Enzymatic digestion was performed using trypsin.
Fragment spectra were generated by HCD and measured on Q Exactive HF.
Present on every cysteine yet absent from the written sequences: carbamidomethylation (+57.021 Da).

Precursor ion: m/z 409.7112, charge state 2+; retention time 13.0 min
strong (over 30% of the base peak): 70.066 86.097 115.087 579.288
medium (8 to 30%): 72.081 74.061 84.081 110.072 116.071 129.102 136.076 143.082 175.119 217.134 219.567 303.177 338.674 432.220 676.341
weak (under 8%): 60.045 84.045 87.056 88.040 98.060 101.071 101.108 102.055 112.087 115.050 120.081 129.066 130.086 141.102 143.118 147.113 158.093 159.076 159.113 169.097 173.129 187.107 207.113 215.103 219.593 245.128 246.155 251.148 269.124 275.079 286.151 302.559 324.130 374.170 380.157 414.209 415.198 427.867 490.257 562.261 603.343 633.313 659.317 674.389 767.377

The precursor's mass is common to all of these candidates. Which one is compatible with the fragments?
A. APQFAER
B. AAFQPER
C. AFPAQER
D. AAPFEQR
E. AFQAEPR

D fits best. Count the b and y ions that match: 2 for A, 4 for B, 2 for C, 7 for D and 1 for E.

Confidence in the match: 99%
Marked peaks: y1 (175.119), y2 (303.177), y3 (432.220), y4 (579.288), y5 (676.341), y5^2 (338.674), b2 (143.082), y1-NH3 (158.093), y2-NH3 (286.151), y3-H2O (414.209), y4-NH3 (562.261), y5-NH3 (659.317), a2 (115.087), AP-CO internal (141.102), AP internal (169.097), PF-CO internal (217.134), PF internal (245.128), PFE internal (374.170), imm. P (70.066), imm. E-H2O (84.045), imm. Q (101.071), imm. E (102.055), imm. R-NH3 (112.087), imm. F (120.081)